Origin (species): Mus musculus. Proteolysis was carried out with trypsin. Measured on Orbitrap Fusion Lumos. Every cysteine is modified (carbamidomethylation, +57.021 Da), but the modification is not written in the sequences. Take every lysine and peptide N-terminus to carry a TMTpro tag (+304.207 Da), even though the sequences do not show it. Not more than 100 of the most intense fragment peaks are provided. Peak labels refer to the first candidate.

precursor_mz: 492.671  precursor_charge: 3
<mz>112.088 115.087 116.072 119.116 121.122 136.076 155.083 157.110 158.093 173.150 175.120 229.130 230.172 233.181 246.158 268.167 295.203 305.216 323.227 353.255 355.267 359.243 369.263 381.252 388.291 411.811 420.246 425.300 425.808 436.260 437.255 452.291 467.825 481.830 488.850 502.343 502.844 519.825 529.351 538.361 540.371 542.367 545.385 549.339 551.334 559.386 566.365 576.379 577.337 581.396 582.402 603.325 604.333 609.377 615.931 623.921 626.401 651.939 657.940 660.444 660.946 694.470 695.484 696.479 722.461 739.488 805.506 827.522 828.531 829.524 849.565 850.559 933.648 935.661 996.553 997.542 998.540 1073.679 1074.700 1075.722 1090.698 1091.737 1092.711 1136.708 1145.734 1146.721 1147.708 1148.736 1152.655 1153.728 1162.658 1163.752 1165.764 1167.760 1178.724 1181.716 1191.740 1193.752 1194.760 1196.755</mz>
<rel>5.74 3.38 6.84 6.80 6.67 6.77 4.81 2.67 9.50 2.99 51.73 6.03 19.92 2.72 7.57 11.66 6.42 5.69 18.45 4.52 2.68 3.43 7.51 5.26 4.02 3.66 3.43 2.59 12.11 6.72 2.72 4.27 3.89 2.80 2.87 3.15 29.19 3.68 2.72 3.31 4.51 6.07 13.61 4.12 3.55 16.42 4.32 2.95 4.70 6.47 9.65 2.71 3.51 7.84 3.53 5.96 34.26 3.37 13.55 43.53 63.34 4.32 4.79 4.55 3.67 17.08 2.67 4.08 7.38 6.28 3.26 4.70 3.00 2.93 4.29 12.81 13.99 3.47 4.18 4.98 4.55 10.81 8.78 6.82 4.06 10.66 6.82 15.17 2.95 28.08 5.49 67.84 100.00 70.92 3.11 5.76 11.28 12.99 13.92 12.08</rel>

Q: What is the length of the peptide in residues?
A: 8 residues in total.

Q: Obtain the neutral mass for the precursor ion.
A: Using (m/z − 1.00728) × 3, the mass is 1474.991 Da.

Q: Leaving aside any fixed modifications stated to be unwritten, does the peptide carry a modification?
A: No, none.

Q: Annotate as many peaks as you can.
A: y_1 +R (175.120) | y_2 +A (246.158) | y_3 +I (359.243) | y_5 +GI (529.351) | y_6 +P (626.401) | y_7 +L (739.488) | b_1++ +K (369.263) | b_2++ +L (425.808) | b_4++ +PG (502.844) | b_5++ +I (559.386) | b_6++ +I (615.931) | y_1-H2O (157.110) | y_1-NH3 (158.093) | y_2-NH3 (229.130) | y_6-NH3 (609.377) | y_7-NH3 (722.461) | imm(R-NH3) (112.088) | cleaved tag (305.216)

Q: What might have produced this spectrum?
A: KLPGIIAR (prob. 0.99)

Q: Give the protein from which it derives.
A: Histamine N-methyltransferase (Hnmt, Q91VF2), residues 39 to 46.